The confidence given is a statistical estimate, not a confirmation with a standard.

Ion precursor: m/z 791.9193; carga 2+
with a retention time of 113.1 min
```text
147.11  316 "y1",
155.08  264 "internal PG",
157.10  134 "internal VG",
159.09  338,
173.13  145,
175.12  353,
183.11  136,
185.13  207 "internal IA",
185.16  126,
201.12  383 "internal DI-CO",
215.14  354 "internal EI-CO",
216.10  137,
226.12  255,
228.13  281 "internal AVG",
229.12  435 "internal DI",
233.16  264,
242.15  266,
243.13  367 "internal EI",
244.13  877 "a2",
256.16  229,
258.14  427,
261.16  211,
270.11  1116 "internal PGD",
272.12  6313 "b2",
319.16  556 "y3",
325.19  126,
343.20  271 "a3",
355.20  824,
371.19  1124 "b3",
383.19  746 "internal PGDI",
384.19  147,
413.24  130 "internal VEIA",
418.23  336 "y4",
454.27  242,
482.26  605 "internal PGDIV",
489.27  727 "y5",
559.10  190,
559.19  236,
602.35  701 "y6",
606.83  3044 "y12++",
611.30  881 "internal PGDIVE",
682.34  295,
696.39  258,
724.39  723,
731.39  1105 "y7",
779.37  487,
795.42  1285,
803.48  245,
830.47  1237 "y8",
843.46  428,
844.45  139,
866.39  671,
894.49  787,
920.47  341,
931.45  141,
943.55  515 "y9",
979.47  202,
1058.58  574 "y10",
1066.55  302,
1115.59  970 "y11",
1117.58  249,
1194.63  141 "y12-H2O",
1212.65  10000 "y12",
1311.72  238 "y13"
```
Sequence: (carb)-DIVPGDIVEIAVGDK
Est. probability: 99%
Alternatives: n/a
Chemical formula: C69H115N17O25
Mass error: -0.6 ppm
Explained intensity: 76%
Bond coverage: 12 of 14
Taxon: Homo sapiens
Order taken from the database: D1-I2, G13-D14

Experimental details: The material is from Homo sapiens. Proteolysis: trypsin. Tandem mass spectra were obtained by HCD.